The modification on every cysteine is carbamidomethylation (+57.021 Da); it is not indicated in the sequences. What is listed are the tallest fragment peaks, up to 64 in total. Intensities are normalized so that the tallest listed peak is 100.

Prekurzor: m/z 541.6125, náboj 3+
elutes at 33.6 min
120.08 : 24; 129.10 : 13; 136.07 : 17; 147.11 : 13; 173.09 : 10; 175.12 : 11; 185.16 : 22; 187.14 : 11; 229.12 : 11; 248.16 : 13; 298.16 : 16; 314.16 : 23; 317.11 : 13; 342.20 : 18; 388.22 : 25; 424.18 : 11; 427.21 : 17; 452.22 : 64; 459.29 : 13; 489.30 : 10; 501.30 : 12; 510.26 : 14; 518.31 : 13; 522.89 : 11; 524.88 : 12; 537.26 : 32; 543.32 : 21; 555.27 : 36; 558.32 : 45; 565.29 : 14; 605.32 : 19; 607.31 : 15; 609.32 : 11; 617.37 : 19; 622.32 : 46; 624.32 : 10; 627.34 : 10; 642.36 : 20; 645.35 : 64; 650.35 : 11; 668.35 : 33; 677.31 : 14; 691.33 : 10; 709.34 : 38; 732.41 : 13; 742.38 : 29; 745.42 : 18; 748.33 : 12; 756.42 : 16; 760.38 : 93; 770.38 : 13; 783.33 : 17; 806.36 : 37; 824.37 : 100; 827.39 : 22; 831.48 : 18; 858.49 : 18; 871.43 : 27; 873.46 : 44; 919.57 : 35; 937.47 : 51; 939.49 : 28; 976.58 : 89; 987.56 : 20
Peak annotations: {"824.37": "y8+", "760.38": "y8-CH4SO+", "645.35": "y7-CH4SO+", "452.22": "y4+", "937.47": "y9+", "622.32": "y6+", "558.32": "y6-CH4SO+", "873.46": "y9-CH4SO+", "709.34": "y7+", "806.36": "y8-H2O+", "555.27": "b6-H2O+", "668.35": "b7-H2O+", "388.22": "y4-CH4SO+", "342.20": "int. LID", "565.29": "y5+", "129.10": "y1-H2O+", "248.16": "y2+", "147.11": "y1+", "501.30": "y5-CH4SO+", "624.32": "y12-NH3++", "173.09": "a2+", "691.33": "y7-H2O+"}
Peptide: AEGTLTLIDSGIGM[+15.9949]TK (prob. 99%)
Mods: oxidation on M14
Calculated monoisotopic mass: 1621.8233 Da
Share of listed intensity explained: 50%
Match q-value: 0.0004
Precursor neutral mass: 1621.816 Da

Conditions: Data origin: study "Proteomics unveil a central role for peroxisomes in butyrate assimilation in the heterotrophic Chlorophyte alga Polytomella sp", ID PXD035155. The sample under study is from Polytomella sp. SAG 198.80. Sample conditions: strain: SAG 198.80; material: cells; medium: HAP medium with acetate (1 gC/L); time: exponential growth phase. The protein sample was treated with trypsin for digestion. Acquisition instrument: Q Exactive HF.